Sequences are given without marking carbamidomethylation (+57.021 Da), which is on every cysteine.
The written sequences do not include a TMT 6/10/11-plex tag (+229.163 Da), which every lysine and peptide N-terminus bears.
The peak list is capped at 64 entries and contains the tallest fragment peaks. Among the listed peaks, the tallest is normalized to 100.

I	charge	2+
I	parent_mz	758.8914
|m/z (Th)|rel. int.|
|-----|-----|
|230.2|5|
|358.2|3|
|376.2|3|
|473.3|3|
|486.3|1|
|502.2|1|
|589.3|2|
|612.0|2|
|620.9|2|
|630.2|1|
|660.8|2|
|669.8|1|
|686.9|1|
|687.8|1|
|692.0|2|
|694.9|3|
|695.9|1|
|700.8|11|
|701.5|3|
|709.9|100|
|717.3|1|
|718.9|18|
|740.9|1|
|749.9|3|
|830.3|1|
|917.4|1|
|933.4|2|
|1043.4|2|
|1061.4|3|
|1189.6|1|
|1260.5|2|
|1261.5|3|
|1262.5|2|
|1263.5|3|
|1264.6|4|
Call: QQGSSLSGS[Phospho]K
Confidence: fairly high
Close rivals: QQGSSLS[Phospho]GSK, very low
These differ only in where the modification sits.
Elemental formula: C54[13C]8H108N15[15N]2O24P | Calculated mass: 1515.7700 Da | Error: -1.1 ppm | Share of listed intensity explained: 58% | Protein match: ARF GTPase-activating protein GIT2 (GIT2, Q14161) | Order taken from the database: Q1-S9
What each peak is for the first candidate: y1 (376.2) | y3-98 (502.2) | y4-98 (589.3) | y8-98 (933.4) | y9-98 (1061.4) | b9-98 (1043.4) | parent-98^2 (709.9) | parent-18^2 (749.9)

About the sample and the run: Sample source (organism): Homo sapiens. Lysates reduced, alkylated, methanol/chloroform precipitated, LysC/trypsin digested, TMT10plex labelled, pooled; Fe-NTA phosphopeptide enrichment; nanoLC C18 Orbitrap, SPS-MS3 (HCD) and a second HCD-MS2 ion-trap analysis. Sample details: material: liver biopsy; clinical group: chronic hepatitis C virus infection; treatment: before and after direct-acting antiviral therapy mixed in TMT plex. Run on Orbitrap Fusion. Low-resolution MS/MS; allow 0.5 m/z on fragment masses.